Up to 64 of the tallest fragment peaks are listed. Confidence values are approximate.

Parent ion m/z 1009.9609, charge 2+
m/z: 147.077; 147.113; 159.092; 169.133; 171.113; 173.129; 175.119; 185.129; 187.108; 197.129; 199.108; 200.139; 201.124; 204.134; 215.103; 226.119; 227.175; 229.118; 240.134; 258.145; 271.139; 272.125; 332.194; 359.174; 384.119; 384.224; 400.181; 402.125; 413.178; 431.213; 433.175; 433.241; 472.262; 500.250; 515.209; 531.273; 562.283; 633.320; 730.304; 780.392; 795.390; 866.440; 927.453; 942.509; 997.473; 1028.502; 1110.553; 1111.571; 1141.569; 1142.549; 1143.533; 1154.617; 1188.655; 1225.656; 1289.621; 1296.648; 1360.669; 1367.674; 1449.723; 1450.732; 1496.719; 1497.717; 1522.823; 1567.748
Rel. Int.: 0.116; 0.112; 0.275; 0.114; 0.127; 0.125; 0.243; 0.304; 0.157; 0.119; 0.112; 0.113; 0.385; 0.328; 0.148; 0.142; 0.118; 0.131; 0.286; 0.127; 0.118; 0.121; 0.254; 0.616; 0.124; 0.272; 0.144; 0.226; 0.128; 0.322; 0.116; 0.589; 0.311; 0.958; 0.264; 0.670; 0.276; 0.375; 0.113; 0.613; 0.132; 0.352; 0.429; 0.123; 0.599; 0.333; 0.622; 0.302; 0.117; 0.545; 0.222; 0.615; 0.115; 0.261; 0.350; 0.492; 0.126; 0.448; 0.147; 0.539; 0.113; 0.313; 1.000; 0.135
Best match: [+43.0058]-TIGGGDDAFNTFFAETGAGK
Chance of being right: 75%
Competing matches: anything else (25%)
Precursor neutral mass: 2017.907 Da
Interpreted peaks:
y1	147.113
y2	204.134
y4	332.194
y5	433.241
y6	562.283
y7	633.320
y8	780.392
y9	927.453
y10	1028.502
y11	1142.549
y12	1289.621
y13	1360.669
b2	258.145
b8	730.304
y2-NH3	187.108
b2-H2O	240.134

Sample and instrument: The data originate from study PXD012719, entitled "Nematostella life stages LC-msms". The specimen is from Nematostella vectensis. Enzyme: trypsin. Setup: Q Exactive, HCD.